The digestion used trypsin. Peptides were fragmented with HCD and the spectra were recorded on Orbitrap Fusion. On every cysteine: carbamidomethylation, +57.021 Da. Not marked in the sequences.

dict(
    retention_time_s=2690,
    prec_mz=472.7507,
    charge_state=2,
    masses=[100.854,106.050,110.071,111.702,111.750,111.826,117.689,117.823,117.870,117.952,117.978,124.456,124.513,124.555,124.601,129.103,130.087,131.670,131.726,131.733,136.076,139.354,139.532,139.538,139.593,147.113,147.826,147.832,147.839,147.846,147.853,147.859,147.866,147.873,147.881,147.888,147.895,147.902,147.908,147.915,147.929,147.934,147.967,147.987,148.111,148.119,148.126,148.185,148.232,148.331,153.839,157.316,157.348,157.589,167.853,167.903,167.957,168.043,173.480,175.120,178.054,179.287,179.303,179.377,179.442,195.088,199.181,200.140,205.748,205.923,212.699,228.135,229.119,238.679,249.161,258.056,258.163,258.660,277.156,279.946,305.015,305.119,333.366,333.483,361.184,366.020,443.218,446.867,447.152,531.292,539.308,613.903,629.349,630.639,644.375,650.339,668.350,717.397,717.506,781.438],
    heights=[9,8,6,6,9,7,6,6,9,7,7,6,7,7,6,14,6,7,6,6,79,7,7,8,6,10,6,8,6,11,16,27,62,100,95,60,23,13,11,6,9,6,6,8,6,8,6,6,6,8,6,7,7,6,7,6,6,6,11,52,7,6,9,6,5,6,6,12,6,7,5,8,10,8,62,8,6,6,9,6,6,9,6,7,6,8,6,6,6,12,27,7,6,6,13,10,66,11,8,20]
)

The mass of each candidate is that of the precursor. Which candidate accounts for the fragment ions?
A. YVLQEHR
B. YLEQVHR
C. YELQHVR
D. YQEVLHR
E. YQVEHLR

The answer is B. The matched b and y ions number 2 for A, 5 for B, 3 for C, 2 for D and 2 for E.

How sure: 90%
Peak annotations:
Imm-H	110.07
Imm-Y	136.08
y1	175.12
a2	249.16
b2	277.16
y4	539.31
y5-18	650.34
y5	668.35
y6	781.44